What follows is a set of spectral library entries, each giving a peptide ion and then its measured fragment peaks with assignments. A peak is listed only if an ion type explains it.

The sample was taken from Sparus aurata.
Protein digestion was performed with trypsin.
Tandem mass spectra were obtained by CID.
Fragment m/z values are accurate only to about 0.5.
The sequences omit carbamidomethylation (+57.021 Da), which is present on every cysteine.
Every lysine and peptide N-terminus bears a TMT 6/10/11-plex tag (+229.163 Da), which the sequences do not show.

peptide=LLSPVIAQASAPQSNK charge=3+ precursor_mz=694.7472
m/z 376.46, intensità 11 y1+; m/z 401.66, intensità 24 y5++; m/z 561.75, intensità 30 b9++; m/z 631.69, intensità 100 b11-H2O++; m/z 640.58, intensità 23 b4+; m/z 672.59, intensità 5 y11++; m/z 784.61, intensità 4 y5-H2O+; m/z 802.54, intensità 44 y5+;
m/z 803.54, intensità 6 y5+ iso1; m/z 873.52, intensità 3 y6+; m/z 960.55, intensità 5 y7+; m/z 1013.62, intensità 4 y8-H2O+; m/z 1280.85, intensità 5 b11+
P(correct): 0.99

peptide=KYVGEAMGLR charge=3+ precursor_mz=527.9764
m/z 174.93, intensità 9 y1+; m/z 294.49, intensità 15 b1++; m/z 375.69, intensità 31 b2++; m/z 425.47, intensità 59 b3++; m/z 454.02, intensità 12 b4++; m/z 518.61, intensità 66 b5++; m/z 522.39, intensità 50 precursor-H2O+++; m/z 547.34, intensità 22 y5+;
m/z 553.90, intensità 41 b6++; m/z 619.45, intensità 33 b7++; m/z 647.87, intensità 100 b8++; m/z 704.55, intensità 53 b9++; m/z 733.46, intensità 35 y7+; m/z 734.46, intensità 12 y7+ iso1; m/z 832.42, intensità 6 y8+; m/z 995.54, intensità 6 y9+
P(correct): 0.99

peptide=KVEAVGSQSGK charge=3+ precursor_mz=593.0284
m/z 408.30, intensità 30 b3++; m/z 433.27, intensità 24 y2+; m/z 443.92, intensità 42 b4++; m/z 493.53, intensità 75 b5++; m/z 520.51, intensità 35 y3+; m/z 521.37, intensità 11 y3+ iso1; m/z 522.10, intensità 32 b6++; m/z 565.39, intensità 25 b7++;
m/z 587.44, intensità 100 b1+; m/z 629.37, intensità 36 b8++; m/z 648.47, intensità 9 y4+; m/z 673.19, intensità 31 b9++; m/z 735.53, intensità 7 y5+; m/z 792.52, intensità 29 y6+; m/z 793.60, intensità 10 y6+ iso1; m/z 891.58, intensità 5 y7+;
m/z 962.54, intensità 8 y8+; m/z 985.68, intensità 6 b5+
P(correct): 0.99

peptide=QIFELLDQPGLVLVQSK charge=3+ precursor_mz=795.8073
m/z 376.33, intensità 36 y1+; m/z 377.33, intensità 4 y1+ iso1; m/z 463.46, intensità 11 y2+; m/z 573.40, intensità 4 y3-H2O+; m/z 585.50, intensità 7 y9++; m/z 591.44, intensità 13 y3+; m/z 690.61, intensità 6 y4+; m/z 742.22, intensità 16 b11++;
m/z 786.52, intensità 3 y5-NH3+; m/z 848.44, intensità 15 b13++; m/z 897.86, intensità 52 b14++; m/z 902.55, intensità 2 y6+; m/z 973.59, intensità 2 b6+; m/z 1005.71, intensità 100 b16++; m/z 1216.48, intensità 13 b8+; m/z 1217.57, intensità 6 b8+ iso1
P(correct): 0.99